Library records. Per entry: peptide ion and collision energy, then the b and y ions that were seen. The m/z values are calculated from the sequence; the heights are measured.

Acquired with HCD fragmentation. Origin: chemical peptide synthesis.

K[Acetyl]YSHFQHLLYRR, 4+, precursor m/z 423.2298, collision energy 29
175.119 17 y(1)
279.637 6 b(4)(2+)
286.508 1 y(6)(3+)
304.187 5 y(4)(2+)
334.176 5 b(2)
360.729 11 y(5)(2+)
378.217 4 y(8)(3+)
421.208 5 b(3)
423.904 64 y(9)(3+)
429.259 36 y(6)(2+)
452.914 59 y(10)(3+)
493.288 34 y(7)(2+)
494.283 8 y(3)
507.269 41 y(11)(3+)
558.267 4 b(4)
566.822 100 y(8)(2+)
607.367 2 y(4)
635.352 27 y(9)(2+)
678.868 21 y(10)(2+)
720.452 1 y(5)
833.394 2 b(6)

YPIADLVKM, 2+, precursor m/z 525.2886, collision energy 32
150.058 21 y(1)
261.123 38 b(2)
278.153 72 y(2)
374.207 6 b(3)
377.222 13 y(3)
443.757 100 y(8)(2+)
445.245 9 b(4)
490.306 12 y(4)
560.271 10 b(5)
605.333 13 y(5)
673.356 18 b(6)
676.370 67 y(6)
772.424 12 b(7)
789.454 46 y(7)
886.507 36 y(8)

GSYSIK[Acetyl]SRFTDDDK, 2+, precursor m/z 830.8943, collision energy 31
147.113 39 y(1)
262.140 100 y(2)
308.124 7 b(3)
377.167 38 y(3)
395.156 19 b(4)
492.194 28 y(4)
577.278 7 y(9)(2+)
593.241 7 y(5)
633.820 8 y(10)(2+)
677.336 46 y(11)(2+)
740.310 20 y(6)
758.868 46 y(12)(2+)
896.411 9 y(7)
921.479 20 b(8)
983.443 56 y(8)
1068.547 7 b(9)
1153.548 73 y(9)
1169.595 8 b(10)
1266.632 30 y(10)
1284.622 57 b(11)
1353.664 45 y(11)
1399.649 92 b(12)
1514.676 49 b(13)

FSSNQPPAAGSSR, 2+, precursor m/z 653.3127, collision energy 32
175.119 1 y(1)
235.108 5 b(2)
323.169 3 y(7)(2+)
371.696 20 y(8)(2+)
406.204 6 y(4)
436.183 5 b(4)
477.242 4 y(5)
548.279 2 y(6)
564.241 8 b(5)
645.331 21 y(7)
742.384 100 y(8)
870.443 6 y(9)
984.486 3 y(10)
1071.518 3 y(11)
1158.550 1 y(12)

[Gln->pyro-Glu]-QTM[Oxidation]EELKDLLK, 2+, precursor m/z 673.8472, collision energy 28
147.113 100 y(1)
213.087 4 b(2)
260.197 40 y(2)
360.122 31 b(3)
373.281 47 y(3)
429.768 2 y(7)(2+)
487.710 7 b(8)(2+)
488.308 30 y(4)
489.165 34 b(4)
494.290 7 y(8)(2+)
567.807 17 y(9)(2+)
616.403 33 y(5)
618.208 40 b(5)
618.331 3 y(10)(2+)
729.487 30 y(6)
731.292 11 b(6)
858.529 16 y(7)
974.414 31 b(8)
987.572 12 y(8)
1087.498 21 b(9)
1200.582 11 b(10)

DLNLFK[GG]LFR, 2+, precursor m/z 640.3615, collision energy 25
175.119 18 y(1)
229.118 16 b(2)
322.187 30 y(2)
343.161 43 b(3)
412.742 3 y(5)(2+)
435.271 23 y(3)
456.245 19 b(4)
469.285 5 y(6)(2+)
526.306 51 y(7)(2+)
582.848 10 y(8)(2+)
603.314 10 b(5)
677.409 41 y(4)
824.478 100 y(5)
845.452 10 b(6)
937.562 35 y(6)
958.536 12 b(7)
1051.605 30 y(7)
1105.604 10 b(8)

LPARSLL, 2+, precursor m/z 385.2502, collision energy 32
132.102 13 y(1)
211.144 1 b(2)
263.161 9 b(5)(2+)
328.708 73 y(6)(2+)
488.319 7 y(4)
525.314 20 b(5)
559.356 70 y(5)
638.398 4 b(6)
656.409 100 y(6)